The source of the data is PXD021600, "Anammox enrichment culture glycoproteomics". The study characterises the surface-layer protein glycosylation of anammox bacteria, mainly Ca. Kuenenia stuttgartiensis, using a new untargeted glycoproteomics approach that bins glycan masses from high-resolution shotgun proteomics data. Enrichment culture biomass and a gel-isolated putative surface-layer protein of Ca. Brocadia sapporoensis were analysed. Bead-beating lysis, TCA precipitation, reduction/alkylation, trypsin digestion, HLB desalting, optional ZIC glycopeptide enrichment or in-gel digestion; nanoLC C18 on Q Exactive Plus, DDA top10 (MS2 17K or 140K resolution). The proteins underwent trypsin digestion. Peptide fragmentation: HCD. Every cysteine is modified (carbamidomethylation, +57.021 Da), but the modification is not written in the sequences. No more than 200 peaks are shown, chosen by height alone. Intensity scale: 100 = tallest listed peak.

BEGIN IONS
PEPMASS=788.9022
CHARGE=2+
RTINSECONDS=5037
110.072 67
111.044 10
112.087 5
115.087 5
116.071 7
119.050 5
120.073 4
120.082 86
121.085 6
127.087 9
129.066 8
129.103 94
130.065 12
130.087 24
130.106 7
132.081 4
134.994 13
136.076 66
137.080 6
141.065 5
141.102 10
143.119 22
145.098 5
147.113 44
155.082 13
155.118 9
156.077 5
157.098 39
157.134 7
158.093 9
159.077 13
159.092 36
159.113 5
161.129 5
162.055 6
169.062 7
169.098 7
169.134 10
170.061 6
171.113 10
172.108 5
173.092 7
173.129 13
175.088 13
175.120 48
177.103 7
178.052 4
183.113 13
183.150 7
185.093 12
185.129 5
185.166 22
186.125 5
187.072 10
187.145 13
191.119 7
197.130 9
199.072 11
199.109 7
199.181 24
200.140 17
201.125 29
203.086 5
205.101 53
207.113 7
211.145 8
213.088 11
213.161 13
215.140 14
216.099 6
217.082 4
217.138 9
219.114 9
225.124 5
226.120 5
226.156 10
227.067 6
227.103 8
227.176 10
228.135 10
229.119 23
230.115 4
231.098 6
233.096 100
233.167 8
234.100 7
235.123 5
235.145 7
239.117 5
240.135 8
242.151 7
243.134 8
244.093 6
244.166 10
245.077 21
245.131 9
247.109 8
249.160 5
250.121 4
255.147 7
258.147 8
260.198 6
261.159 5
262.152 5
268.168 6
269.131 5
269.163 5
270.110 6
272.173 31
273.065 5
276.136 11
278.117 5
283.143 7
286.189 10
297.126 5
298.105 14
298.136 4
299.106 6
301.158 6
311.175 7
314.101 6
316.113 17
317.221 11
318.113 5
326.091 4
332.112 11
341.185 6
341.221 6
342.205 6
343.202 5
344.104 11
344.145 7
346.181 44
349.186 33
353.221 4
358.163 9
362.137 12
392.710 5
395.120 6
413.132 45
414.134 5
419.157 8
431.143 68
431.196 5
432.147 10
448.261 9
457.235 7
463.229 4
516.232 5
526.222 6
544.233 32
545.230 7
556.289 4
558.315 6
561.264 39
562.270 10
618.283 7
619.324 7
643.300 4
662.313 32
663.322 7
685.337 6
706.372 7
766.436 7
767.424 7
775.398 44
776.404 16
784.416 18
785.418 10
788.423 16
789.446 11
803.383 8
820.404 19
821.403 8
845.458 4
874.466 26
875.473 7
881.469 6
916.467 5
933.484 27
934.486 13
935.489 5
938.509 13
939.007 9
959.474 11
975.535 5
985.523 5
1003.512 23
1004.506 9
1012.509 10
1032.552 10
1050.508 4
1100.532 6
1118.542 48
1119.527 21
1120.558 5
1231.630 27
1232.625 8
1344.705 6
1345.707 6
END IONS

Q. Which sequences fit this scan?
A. TMLIDEVLTPDSSR
Reliability: almost certain, 99%

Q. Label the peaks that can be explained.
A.
112.087 → imm R-NH3
158.093 → y1-NH3
175.120 → y1
205.101 → a2
233.096 → b2
234.100 → b2 isotope
262.152 → y2
342.205 → internal-LID
344.145 → internal-DEV
346.181 → b3
349.186 → y3
358.163 → internal-IDE
457.235 → internal-IDEV
544.233 → y5-NH3
561.264 → y5
562.270 → y5 isotope
662.313 → y6
663.322 → y6 isotope
775.398 → y7
776.404 → y7 isotope
874.466 → y8
875.473 → y8 isotope
1003.512 → y9
1100.532 → y10-H2O
1118.542 → y10
1231.630 → y11
1232.625 → y11 isotope
1344.705 → y12
1345.707 → y12 isotope

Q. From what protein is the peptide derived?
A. Phosphoribosylaminoimidazole-succinocarboxamide synthase (purC, Q1Q117, Kuenenia stuttgartiensis), residues 223 to 236.

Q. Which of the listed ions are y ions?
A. y1, y2, y3, y5, y6, y7, y8, y9, y10, y11 and y12.